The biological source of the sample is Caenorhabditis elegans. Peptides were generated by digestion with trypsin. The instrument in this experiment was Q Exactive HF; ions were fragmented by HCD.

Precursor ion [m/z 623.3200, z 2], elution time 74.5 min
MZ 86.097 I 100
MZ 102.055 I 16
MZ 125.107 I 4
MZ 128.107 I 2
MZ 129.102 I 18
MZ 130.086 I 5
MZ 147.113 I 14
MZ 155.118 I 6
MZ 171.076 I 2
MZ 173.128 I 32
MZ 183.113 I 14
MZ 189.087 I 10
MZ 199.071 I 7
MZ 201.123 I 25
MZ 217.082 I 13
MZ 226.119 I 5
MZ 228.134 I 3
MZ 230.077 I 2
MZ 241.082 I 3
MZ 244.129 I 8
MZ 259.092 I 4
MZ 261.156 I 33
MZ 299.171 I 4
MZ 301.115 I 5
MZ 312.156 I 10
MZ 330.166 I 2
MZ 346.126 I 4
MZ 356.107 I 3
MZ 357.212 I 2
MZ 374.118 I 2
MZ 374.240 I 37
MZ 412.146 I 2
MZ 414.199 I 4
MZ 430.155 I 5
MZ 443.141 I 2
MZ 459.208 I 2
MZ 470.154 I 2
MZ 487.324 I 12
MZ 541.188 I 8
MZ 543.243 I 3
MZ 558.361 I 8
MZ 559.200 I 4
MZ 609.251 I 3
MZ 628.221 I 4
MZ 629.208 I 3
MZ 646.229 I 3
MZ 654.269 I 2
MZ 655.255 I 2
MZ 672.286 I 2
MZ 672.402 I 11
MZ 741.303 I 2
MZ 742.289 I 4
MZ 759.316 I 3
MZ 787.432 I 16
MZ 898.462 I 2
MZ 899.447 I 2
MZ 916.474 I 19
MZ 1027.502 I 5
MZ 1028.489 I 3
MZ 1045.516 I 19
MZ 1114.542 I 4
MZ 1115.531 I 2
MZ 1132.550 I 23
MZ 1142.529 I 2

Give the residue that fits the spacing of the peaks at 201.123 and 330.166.
A difference of 129.043 is observed; it matches glutamate (E), residue mass 129.043.

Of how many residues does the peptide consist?
A total of 11 residues.

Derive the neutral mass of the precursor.
1244.625 Da [(m/z − 1.00728) × 2].

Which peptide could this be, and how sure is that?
{"LSEEDNAILNK": "confident"}

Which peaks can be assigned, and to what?
147.113 → y1
261.156 → y2
374.240 → y3
487.324 → y4
558.361 → y5
672.402 → y6
787.432 → y7
916.474 → y8
1045.516 → y9
1132.550 → y10
201.123 → b2
330.166 → b3
459.208 → b4
759.316 → b7
129.102 → y1-H2O
130.086 → y1-NH3
244.129 → y2-NH3
357.212 → y3-NH3
898.462 → y8-H2O
899.447 → y8-NH3
1027.502 → y9-H2O
1028.489 → y9-NH3
1114.542 → y10-H2O
1115.531 → y10-NH3
183.113 → b2-H2O
312.156 → b3-H2O
741.303 → b7-H2O
742.289 → b7-NH3
173.128 → a2
189.087 → int SE-CO
199.071 → int SE-H2O
217.082 → int SE
228.134 → int LN
230.077 → int DN
241.082 → int EE-H2O
259.092 → int EE
299.171 → int NAI
301.115 → int DNA
346.126 → int SEE
356.107 → int EED-H2O
374.118 → int EED
414.199 → int DNAI
430.155 → int EDNA
86.097 → immonium L/I
102.055 → immonium E

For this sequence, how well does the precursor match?
Against the calculated m/z of 623.3197, the error is +0.5 ppm.